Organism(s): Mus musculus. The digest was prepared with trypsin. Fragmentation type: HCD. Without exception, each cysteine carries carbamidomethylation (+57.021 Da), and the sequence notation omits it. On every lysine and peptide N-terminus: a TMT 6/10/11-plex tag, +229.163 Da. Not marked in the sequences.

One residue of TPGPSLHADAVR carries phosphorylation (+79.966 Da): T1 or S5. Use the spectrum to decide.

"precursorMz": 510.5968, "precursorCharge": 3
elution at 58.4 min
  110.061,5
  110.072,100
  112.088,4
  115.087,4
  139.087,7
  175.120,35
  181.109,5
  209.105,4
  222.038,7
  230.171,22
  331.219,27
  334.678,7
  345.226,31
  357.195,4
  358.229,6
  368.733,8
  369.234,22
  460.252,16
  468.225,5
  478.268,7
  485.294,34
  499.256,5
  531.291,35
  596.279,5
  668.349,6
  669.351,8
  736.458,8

Modification site S5, peptide TPGPS[Phospho]LHADAVR. A fit to b1 at 331.219 and b3 at 485.294 is obtained with S5 and not with T1.

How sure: very high, 99%
Fragment matches:
imm. H 110.072
imm. R-NH3 112.088
y1 175.120
int(HA-CO) 181.109
int(HA) 209.105
tag ion 230.171
b1 331.219
y6++ 334.678
y3 345.226
y4 460.252
b3 485.294
y5 531.291
y6 668.349